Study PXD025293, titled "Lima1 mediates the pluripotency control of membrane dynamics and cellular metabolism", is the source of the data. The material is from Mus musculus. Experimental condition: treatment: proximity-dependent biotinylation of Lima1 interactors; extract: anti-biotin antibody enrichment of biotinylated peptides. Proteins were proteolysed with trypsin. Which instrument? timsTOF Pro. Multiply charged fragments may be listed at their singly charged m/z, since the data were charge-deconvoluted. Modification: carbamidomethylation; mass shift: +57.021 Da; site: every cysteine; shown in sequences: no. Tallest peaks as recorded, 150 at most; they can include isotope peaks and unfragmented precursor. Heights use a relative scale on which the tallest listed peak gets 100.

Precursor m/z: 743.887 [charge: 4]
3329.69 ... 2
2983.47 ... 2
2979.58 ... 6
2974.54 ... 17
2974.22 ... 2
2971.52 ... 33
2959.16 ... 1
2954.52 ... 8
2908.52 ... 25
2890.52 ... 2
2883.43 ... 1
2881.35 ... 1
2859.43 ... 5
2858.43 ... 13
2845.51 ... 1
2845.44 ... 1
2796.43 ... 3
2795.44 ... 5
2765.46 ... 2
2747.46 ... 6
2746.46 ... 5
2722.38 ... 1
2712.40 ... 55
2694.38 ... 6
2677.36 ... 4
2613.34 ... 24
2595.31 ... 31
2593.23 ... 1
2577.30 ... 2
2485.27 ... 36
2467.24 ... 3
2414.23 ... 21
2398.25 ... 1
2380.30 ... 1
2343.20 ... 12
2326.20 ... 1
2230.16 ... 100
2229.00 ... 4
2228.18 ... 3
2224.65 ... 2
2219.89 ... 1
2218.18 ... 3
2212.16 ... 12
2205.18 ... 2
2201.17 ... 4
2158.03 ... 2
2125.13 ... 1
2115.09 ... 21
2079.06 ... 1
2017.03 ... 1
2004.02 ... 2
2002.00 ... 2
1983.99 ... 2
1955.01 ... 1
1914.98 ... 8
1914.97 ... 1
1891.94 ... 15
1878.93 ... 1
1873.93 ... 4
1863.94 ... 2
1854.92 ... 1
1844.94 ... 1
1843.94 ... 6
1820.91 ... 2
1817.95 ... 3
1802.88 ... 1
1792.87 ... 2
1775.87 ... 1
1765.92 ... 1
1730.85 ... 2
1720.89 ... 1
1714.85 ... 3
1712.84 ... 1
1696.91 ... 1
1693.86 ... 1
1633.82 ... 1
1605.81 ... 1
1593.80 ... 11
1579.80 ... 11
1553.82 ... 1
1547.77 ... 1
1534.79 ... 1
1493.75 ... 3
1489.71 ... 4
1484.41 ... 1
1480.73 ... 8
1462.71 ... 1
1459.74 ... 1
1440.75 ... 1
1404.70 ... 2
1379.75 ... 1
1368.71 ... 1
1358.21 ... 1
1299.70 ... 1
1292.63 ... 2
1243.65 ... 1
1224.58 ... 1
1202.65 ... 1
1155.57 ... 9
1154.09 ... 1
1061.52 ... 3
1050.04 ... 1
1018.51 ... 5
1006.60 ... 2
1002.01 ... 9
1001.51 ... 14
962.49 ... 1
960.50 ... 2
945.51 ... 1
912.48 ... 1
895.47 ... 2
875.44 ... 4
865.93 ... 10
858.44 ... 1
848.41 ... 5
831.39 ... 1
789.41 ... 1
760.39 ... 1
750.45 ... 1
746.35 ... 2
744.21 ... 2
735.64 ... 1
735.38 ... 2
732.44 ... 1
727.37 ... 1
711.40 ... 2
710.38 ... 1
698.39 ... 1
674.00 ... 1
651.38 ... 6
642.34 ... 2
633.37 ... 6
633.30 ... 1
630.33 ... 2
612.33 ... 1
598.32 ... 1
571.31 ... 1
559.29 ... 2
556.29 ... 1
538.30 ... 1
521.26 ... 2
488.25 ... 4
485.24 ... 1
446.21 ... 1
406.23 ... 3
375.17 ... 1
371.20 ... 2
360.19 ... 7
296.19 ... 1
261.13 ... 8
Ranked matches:
- LM(+15.99)VQAADLLSAIHTSLHHGIQAQN(+0.98)GTTK 99%
Modified residues: oxidation on M2 and deamidation on N24 | Chemical formula: C127H210N38O42S | Explained intensity: 46% | Bond coverage: 19 of 27 | Protein match: N-alpha-acetyltransferase 35, NatC auxiliary subunit (Naa35, Q6PHQ8) | Position in protein: 264-291 | Species: Mus musculus | Stretches of unproven order: L1-M2, T14-L16, G19-I20, Q21-Q23, T26-K28
Fragment ions: y4+ at 406.23, y5+ +N(+0.98) at 521.26, y8+ +QAQ at 848.41, y10+ +GI at 1018.51, y11+ +H at 1155.57, y12+ +H at 1292.63, y15+ +TSL at 1593.80, y16+ +H at 1730.85, y16++ at 865.93, y17+ +I at 1843.94, y18+ +A at 1914.98, y19+ +S at 2002.00, y19++ at 1001.51, y20+ +L at 2115.09, y21+ +L at 2228.18, y22+ +D at 2343.20, y23+ +A at 2414.23, y24+ +A at 2485.27, y25+ +Q at 2613.34, y26+ +V at 2712.40, b2+ +LM(+15.99) at 261.13, b3+ +V at 360.19, b4+ +Q at 488.25, b5+ +A at 559.29, b6+ +A at 630.33, b8+ +DL at 858.44, b17+ at 1817.95, b18+ +H at 1955.01, b20+ +GI at 2125.13, b25+++ at 875.44, y8-NH3+ at 831.39, y16-H2O+ at 1712.84, y19-H2O+ at 1983.99, y24-H2O+ at 2467.24, y25-H2O+ at 2595.31, y26-H2O+ at 2694.38, y27-CH4SO+ at 2795.44, b22-NH3++ at 1154.09, b27-H2O++ at 1404.70, int(AADL) at 371.20, int(M(+15.99)VQ) at 375.17, int(M(+15.99)VQA) at 446.21, y19++ isotope at 1002.01, y17+ isotope at 1844.94, y27-CH4SO+ isotope at 2796.43